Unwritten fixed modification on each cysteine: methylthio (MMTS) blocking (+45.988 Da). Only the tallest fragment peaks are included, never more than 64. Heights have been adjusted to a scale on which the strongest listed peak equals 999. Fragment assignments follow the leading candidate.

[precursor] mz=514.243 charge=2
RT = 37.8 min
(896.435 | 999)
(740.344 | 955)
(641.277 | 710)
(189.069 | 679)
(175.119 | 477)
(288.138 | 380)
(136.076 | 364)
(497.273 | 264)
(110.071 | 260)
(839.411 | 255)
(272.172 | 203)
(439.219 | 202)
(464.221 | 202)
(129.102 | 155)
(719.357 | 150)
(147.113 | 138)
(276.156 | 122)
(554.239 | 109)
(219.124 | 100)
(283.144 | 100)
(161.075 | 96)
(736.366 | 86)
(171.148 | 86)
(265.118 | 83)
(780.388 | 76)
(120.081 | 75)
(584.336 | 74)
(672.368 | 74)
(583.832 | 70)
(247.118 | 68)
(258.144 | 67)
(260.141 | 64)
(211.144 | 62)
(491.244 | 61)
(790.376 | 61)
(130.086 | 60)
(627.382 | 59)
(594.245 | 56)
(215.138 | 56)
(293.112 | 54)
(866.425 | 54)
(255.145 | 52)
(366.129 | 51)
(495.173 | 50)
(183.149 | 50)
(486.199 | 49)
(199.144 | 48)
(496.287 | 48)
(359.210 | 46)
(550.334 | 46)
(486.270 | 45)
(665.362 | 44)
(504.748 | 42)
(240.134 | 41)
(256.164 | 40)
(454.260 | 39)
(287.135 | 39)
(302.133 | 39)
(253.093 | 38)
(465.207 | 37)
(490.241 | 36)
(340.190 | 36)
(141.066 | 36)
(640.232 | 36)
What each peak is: y1 = 147.113; y2 = 276.156; y3 = 439.219; y5 = 641.277; y6 = 740.344; y7 = 839.411; y8 = 896.435; b2 = 189.069; b3 = 288.138; y1-H2O = 129.102; y1-NH3 = 130.086; y2-H2O = 258.144; a2 = 161.075; a3 = 260.141; int(VV-CO) = 171.148; int(VV) = 199.144; int(GVV) = 256.164; int(YE-CO) = 265.118; int(YE) = 293.112; int(VSD) = 302.133; int(SDY) = 366.129; int(SDYE) = 495.173; Imm-Y = 136.076
Interpretation: MGVVSDYEK (high, 99%)
Explained intensity: 62%
Bonds covered: 7 of 8
Observed mass: 1026.471 Da

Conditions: The specimen is from Rattus norvegicus. Experimental condition: strain: BXH6 recombinant inbred; material: liver; genotype: Tuft1 nonsense mutant. Proteolytic enzyme: trypsin. For these measurements the instrument was Orbitrap Exploris 480 and fragmentation was done by HCD.